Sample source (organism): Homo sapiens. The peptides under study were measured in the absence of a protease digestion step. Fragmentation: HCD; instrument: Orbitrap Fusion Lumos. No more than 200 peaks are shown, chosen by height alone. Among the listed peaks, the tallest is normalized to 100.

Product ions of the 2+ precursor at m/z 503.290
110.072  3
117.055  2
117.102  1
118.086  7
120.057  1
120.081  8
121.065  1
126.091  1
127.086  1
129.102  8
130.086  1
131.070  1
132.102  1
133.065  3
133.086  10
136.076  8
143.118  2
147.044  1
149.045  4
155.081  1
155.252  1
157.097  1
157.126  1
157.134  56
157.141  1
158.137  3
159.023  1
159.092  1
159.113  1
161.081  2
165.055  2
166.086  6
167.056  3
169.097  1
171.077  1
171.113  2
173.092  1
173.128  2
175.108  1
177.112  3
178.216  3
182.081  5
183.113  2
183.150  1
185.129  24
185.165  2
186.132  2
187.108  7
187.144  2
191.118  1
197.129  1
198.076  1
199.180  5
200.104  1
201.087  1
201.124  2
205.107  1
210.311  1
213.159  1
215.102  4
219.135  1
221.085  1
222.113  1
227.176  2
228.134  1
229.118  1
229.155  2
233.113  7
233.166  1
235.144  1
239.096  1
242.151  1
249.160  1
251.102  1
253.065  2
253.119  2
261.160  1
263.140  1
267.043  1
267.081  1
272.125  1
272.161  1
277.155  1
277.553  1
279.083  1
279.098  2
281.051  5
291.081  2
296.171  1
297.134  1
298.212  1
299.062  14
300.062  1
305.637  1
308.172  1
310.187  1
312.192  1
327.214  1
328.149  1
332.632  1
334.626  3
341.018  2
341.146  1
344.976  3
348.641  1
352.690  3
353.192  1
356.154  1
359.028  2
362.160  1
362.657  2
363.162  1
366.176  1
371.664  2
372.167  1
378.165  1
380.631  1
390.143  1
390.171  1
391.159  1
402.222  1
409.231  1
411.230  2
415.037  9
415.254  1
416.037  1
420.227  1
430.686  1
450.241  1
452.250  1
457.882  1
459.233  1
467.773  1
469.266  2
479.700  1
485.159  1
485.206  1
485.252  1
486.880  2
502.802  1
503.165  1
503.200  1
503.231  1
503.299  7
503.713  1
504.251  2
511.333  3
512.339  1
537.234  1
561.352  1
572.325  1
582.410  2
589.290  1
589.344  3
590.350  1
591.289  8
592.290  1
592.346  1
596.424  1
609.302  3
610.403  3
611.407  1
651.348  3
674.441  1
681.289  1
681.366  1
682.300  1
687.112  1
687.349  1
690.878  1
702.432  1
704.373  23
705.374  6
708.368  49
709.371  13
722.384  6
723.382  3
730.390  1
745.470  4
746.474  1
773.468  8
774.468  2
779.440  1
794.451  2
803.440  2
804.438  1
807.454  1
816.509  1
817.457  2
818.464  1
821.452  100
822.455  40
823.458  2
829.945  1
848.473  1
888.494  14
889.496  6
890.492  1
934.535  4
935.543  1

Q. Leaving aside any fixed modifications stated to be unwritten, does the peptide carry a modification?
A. Negative.

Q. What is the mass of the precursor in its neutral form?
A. Taking the proton mass 1.00728 off the m/z and then multiplying by 2 gives 1004.565 Da.

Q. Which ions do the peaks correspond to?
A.
y1 118.09
y2 233.11
y5 651.35
y6 708.37
y7 821.45
y7²⁺ 411.23
y8 934.54
y8²⁺ 467.77
b2 185.13
b3 298.21
b5 511.33
b6 610.40
b7 773.47
b8 888.49
y2-H2O 215.10
y3-H2O 378.17
y7-H2O 803.44
y7-H2O²⁺ 402.22
a2 157.13
a6 582.41
a7 745.47
int. LG-CO 143.12
int. LG 171.11
int. LL-CO 199.18
int. LL 227.18
int. VY-CO 235.14
int. YD-CO 251.10
int. VY 263.14
int. YD 279.10
int. LGR 327.21
imm(Y) 136.08
a2 13C 158.14
b2 13C 186.13
b5 13C 512.34
b6 13C 611.41
y6 13C 709.37
a7 13C 746.47
b7 13C 774.47
y7-H2O 13C 804.44
y7 13C 822.46
y7 13C2 823.46
b8 13C 889.50
b8 13C2 890.49
y8 13C 935.54

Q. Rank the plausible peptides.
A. ALLGRVYDV
Probability correct: 0.99

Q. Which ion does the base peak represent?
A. For m/z 821.452, the assignment is y7: the last 7 residues (LGRVYDV), charge 1+.

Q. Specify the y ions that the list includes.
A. y1, y2, y5, y6, y7 and y8.